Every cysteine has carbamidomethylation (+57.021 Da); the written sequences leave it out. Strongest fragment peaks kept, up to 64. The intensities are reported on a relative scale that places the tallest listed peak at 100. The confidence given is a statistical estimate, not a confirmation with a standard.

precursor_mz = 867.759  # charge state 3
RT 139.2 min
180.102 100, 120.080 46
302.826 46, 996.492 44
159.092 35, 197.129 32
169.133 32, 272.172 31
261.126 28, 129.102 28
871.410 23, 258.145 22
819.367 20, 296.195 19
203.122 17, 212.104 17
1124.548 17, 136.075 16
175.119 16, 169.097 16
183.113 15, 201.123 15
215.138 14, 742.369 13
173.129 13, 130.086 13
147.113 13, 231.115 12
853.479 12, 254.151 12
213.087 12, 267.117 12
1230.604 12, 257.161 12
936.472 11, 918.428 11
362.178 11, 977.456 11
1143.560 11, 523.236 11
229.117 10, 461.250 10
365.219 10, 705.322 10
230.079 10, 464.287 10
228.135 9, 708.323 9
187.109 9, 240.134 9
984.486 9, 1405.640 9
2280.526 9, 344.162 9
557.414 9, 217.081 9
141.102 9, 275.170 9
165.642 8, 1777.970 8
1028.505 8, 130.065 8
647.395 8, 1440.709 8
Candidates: {"IM[Oxidation]TWTPIHTVVSSDVVNDEWQK": "strong, 90%"}
PTMs: oxidation on M2
Formula: C116H177N29O37S
Calculated monoisotopic mass: 2600.2581 Da
Share of listed intensity explained: 29%
Bonds covered: 10 of 21
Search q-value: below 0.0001
Protein match: Lipoprotein (PMIP18, B1VJ51)
Measured neutral mass: 2600.255 Da
Peak annotations: 147.113 -> y1; 275.170 -> y2; 461.250 -> y3; 705.322 -> y5; 819.367 -> y6; 918.428 -> y7; 1405.640 -> y12; 261.126 -> b2; 362.178 -> b3; 996.492 -> b8; 129.102 -> y1-H2O; 130.086 -> y1-NH3; 257.161 -> y2-H2O; 258.145 -> y2-NH3; 197.129 -> b2-CH4SO; 344.162 -> b3-H2O; 159.092 -> imm W

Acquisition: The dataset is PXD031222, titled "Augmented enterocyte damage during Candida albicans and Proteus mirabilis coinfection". Organisms in this study: Candida albicans and Proteus mirabilis HI4320. Pellets were bead-beaten in SDS lysis buffer; supernatants were concentrated on C4 SPE. Proteins were reduced, alkylated, acetone-precipitated and digested with trypsin/LysC. Nano-LC on a 50 cm C18 column, positive ESI, Q Exactive HF data-dependent Top15 HCD, label-free. Experimental condition: strain: HI4320; medium: KBM cell culture medium; treatment: none (unconditioned medium); time: 5 h. Protease for the digest: trypsin. Instrument used: Q Exactive HF.